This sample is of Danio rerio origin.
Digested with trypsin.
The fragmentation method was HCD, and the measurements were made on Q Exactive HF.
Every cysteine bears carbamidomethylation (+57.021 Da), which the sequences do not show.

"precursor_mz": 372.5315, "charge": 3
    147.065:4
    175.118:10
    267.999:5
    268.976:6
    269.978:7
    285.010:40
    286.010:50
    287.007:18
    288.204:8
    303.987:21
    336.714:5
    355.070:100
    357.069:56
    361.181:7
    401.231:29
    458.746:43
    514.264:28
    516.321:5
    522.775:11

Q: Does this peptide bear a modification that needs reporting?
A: No, there is none to report.

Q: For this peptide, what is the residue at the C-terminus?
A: Arginine, written R.

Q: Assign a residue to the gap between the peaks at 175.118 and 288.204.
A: Between the peaks lies a gap of 113.086, matching leucine or isoleucine (L/I), for which the residue mass is 113.084.

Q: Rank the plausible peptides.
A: AQDEREVLR [0.99]

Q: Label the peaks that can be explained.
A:
mz,ion
458.746,y7^2
401.231,y6^2
514.264,y8-NH3^2
522.775,y8^2
175.118,y1
288.204,y2
336.714,y5^2
516.321,y4

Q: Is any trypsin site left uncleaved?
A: It contains 1, located after R5.

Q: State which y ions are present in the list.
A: y1, y2, y4, y5, y6, y7 and y8.